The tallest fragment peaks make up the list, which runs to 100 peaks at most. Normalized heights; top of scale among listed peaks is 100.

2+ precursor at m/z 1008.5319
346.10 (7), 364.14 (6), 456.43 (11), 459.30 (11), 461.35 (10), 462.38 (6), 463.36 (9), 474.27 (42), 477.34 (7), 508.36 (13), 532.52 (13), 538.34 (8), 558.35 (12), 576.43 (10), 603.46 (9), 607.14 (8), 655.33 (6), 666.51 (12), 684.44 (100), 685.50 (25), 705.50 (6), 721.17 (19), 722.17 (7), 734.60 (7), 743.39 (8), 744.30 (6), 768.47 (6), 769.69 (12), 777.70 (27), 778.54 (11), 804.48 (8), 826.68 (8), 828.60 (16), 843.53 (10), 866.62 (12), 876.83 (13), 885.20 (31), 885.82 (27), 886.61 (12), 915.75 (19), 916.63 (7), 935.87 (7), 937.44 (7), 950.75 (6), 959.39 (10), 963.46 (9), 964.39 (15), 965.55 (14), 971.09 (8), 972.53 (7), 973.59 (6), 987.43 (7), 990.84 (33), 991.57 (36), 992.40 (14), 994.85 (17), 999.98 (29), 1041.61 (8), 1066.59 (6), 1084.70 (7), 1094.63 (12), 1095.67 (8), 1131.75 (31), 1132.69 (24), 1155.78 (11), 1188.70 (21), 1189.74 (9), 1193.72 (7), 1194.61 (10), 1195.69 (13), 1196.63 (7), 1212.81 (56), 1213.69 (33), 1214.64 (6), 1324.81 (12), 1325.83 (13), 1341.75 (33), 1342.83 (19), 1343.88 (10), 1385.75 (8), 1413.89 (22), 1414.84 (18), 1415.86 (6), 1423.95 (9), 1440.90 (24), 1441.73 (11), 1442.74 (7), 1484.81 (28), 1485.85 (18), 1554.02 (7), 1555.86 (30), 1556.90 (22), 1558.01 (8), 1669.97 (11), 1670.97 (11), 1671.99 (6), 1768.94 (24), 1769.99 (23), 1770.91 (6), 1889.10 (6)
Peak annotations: 461.35 y4, 463.36 b4, 532.52 y5, 558.35 b5-H2O, 576.43 b5, 603.46 y6, 607.14 y12²⁺, 721.17 y14²⁺, 768.47 y15-H2O²⁺, 777.70 y15²⁺, 804.48 b7, 828.60 y8, 843.53 b8-H2O, 885.20 b17²⁺ or y9, 915.75 y17²⁺, 959.39 y18²⁺, 1041.61 y10, 1131.75 b10, 1132.69 b10 13C, 1155.78 y11, 1188.70 b11, 1189.74 b11 13C, 1195.69 y12-NH3, 1196.63 y12-NH3 13C, 1212.81 y12, 1213.69 y12 13C, 1324.81 y13-NH3, 1341.75 y13, 1342.83 y13 13C, 1385.75 a13, 1413.89 b13, 1414.84 b13 13C, 1440.90 y14, 1441.73 y14 13C, 1484.81 b14, 1485.85 b14 13C, 1554.02 y15, 1555.86 b15, 1556.90 b15 13C, 1669.97 b16, 1670.97 b16 13C, 1768.94 b17, 1769.99 b17 13C
Sequence: VSFEIVEGNRGPQAANVTK (near certain)
Modifications: none | Formula: C87H142N26O29 | Calculated mass: 2015.0436 Da | Cleavages seen: 15 of 18 | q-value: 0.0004 | Protein's organism: Bacillus subtilis | Neutral mass: 2015.049 Da | Residues the ladder does not order: F3-E4, P12-Q13, T18-K19

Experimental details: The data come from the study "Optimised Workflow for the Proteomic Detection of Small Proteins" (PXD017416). The sample originates from Bacillus subtilis subsp. subtilis str. 168. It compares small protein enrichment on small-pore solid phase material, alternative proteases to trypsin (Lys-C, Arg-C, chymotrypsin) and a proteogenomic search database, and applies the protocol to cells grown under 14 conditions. Sample conditions: strain: 168 trp+; material: cells (intracellular proteins); extract: Lys-C digest; method: LTQ Orbitrap Elite, CID. The protein sample was treated with trypsin for digestion. The method of fragmentation was CID. Fragment tolerance: 0.5 m/z.